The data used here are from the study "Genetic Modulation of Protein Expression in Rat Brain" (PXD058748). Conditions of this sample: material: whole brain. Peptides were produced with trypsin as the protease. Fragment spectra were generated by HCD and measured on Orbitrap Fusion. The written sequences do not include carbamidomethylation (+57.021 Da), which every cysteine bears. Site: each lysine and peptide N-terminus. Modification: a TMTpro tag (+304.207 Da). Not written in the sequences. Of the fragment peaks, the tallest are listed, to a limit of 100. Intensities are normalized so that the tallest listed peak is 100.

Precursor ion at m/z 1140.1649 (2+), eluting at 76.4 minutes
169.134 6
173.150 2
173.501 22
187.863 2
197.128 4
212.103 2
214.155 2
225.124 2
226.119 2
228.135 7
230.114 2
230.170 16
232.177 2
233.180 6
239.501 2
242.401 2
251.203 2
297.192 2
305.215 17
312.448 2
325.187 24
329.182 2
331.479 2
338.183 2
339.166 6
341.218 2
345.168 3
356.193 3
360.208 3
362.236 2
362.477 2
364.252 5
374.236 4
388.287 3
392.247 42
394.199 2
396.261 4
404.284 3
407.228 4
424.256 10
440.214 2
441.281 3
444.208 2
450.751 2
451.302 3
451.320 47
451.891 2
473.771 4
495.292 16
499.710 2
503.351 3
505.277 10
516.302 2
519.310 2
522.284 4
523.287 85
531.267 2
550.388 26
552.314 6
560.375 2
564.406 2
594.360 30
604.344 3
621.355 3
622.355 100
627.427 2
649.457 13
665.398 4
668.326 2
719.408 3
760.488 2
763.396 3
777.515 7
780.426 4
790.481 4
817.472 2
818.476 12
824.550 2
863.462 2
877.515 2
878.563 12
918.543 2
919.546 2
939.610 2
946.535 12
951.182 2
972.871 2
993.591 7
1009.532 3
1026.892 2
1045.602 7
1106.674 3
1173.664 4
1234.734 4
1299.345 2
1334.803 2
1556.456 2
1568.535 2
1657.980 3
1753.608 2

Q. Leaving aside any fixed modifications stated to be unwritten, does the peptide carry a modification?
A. No, none.

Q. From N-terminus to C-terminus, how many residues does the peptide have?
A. Peptide length = 15 residues.

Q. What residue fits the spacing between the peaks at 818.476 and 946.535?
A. Gap: 128.059 | Match: glutamine (Q) | Residue mass: 128.059

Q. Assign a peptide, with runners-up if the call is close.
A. SMVPVQVQLDTQVVK, secure

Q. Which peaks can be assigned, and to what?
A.
451.320	y1
550.388	y2
649.457	y3
777.515	y4
878.563	y5
993.591	y6
1106.674	y7
1234.734	y8
1657.980	y12
392.247	b1
523.287	b2
622.355	b3
719.408	b4
818.476	b5
946.535	b6
1045.602	b7
1173.664	b8
760.488	y4-NH3
505.277	b2-H2O
604.344	b3-H2O
364.252	a1
495.292	a2
594.360	a3
790.481	a5
918.543	a6
169.134	internal-VP-CO
197.128	internal-VP
212.103	internal-TQ-H2O
228.135	internal-VQ
230.114	internal-TQ
325.187	internal-PVQ
329.182	internal-TQV
341.218	internal-VQL
356.193	internal-QVQ
424.256	internal-VPVQ
444.208	internal-DTQV
552.314	internal-PVQVQ
665.398	internal-PVQVQL
305.215	tag ion
919.546	a6 M+1

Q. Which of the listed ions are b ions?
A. b1, b2, b3, b4, b5, b6, b7 and b8.

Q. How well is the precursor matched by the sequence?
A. By calculation the m/z is 1140.1681, which means an error of -2.8 ppm.